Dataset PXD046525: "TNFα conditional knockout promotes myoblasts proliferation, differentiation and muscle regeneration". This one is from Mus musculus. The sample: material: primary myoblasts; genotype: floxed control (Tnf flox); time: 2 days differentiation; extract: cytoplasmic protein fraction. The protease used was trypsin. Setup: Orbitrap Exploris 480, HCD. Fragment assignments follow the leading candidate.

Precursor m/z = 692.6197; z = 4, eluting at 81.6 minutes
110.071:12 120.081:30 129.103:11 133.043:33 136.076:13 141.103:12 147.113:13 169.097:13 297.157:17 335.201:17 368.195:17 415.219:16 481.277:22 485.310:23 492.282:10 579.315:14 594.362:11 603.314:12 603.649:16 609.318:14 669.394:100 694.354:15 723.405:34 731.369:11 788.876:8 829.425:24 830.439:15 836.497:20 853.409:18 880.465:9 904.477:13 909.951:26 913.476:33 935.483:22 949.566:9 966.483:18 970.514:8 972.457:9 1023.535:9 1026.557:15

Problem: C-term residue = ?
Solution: K, that is, lysine.

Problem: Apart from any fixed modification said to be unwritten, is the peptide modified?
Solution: Yes: carbamidomethylation on C19.

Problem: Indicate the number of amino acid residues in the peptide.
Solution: 25 residues in total.

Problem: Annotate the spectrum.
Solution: 147.113: y1 +K, 485.310: y4 +PLQ, 669.394: y6 +PS, 335.201: y6^2, 829.425: y7 +C(+57.02), 415.219: y7^2, 731.369: y13^2, 788.876: y14^2 +D, 853.409: y15^2 +E, 909.951: y16^2 +L, 966.483: y17^2 +L, 169.097: b2 +PA, 297.157: b3 +Q, 368.195: b4 +A, 481.277: b5 +L, 594.362: b6 +L, 723.405: b7 +E, 836.497: b8 +L, 949.566: b9 +L, 913.476: b17^2, 609.318: b17^3, 129.103: y1-H2O, 904.477: b17-H2O^2, 141.103: a2, 110.071: imm(H), 133.043: imm(C(cam))

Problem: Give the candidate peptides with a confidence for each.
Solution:
  PAQALLELLLEDHHSASLC(+57.02)PSPLQK [99%]

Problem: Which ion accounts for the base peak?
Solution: The peak at m/z 669.394 belongs to y6, i.e. the last 6 residues (PSPLQK), charge 1+.